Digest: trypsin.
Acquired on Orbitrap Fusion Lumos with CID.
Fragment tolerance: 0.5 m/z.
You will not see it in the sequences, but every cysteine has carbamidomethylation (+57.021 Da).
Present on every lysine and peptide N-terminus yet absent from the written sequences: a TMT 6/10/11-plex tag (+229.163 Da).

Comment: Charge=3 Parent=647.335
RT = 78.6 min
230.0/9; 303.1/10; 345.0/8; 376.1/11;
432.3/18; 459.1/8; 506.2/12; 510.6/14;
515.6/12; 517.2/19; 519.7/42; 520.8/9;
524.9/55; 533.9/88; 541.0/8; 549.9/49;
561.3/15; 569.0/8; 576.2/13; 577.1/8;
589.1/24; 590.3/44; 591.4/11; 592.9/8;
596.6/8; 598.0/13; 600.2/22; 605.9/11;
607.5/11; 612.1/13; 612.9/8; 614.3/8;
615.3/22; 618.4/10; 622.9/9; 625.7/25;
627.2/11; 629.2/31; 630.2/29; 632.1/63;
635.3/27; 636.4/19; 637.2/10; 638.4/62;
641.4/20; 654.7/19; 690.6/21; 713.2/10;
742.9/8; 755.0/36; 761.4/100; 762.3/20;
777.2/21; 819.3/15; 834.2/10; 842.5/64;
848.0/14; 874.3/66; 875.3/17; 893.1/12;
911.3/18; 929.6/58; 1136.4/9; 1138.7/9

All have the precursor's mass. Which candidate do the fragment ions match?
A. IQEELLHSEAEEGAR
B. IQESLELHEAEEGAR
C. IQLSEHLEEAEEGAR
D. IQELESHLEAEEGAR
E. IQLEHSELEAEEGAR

The answer is IQELESHLEAEEGAR, option D.

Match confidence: firm
Assigned peaks: 303.1 is y3; 432.3 is y4; 506.2 is y9++; 524.9 is b7-H2O++; 533.9 is b7++; 549.9 is y10++; 561.3 is y5; 590.3 is b8++; 600.2 is b3; 614.3 is y11++ or y6-H2O; 632.1 is y6; 641.4 is parent-H2O+++; 690.6 is b10++; 755.0 is b11++; 761.4 is y7; 762.3 is y7 iso1; 819.3 is b12++; 842.5 is b5; 848.0 is b13++; 874.3 is y8; 875.3 is y8 iso1; 929.6 is b6